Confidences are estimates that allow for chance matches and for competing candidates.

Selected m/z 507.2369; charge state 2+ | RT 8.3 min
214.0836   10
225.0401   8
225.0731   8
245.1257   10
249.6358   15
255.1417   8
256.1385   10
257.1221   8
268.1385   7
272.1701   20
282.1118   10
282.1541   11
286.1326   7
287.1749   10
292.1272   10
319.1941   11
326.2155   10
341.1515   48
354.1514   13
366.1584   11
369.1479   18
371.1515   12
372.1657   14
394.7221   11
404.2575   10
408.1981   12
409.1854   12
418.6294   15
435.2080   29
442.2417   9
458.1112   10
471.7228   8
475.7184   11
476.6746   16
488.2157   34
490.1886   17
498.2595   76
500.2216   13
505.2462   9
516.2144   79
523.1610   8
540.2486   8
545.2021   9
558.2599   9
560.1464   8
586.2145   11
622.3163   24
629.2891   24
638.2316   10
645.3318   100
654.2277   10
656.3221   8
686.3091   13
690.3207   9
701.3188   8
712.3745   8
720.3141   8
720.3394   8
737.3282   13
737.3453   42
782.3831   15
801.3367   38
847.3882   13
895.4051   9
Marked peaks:
y2 +PR 272.1701
y4 +PE 498.2595
y4++ 249.6358
y5 +F 645.3318
y6 +H 782.3831
y7++ +S 435.2080
b4 369.1479
b5 +F 516.2144
y2-NH3 255.1417
b3-H2O 214.0836
a4 341.1515
int. SHF-H2O 354.1514
int. SHF 372.1657
Hits: {"SGSHFPEPR": "98%"}
Modifications: none
Elemental formula: C44H64N14O14
Calculated mass: 1012.4726 Da
Error: -13.2 ppm
Explained intensity: 42%
Bonds covered: 5 of 8
Protein: Wee1-like protein kinase (WEE2, A0AAA9TMY2)
Position in protein: 310-318
Organism: Bos taurus
Precursor neutral mass: 1012.459 Da

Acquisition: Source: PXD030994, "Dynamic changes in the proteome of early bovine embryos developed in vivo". organism=Bos taurus. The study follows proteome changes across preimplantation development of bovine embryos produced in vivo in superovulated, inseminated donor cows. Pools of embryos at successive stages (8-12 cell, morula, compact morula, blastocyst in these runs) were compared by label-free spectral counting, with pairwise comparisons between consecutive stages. Recorded for this sample: strain: Holstein (donor dams); material: pooled embryos; setting: developed in vivo; time: 8-12 cell stage. The protein sample was treated with trypsin for digestion. What were the spectra measured on? timsTOF Pro.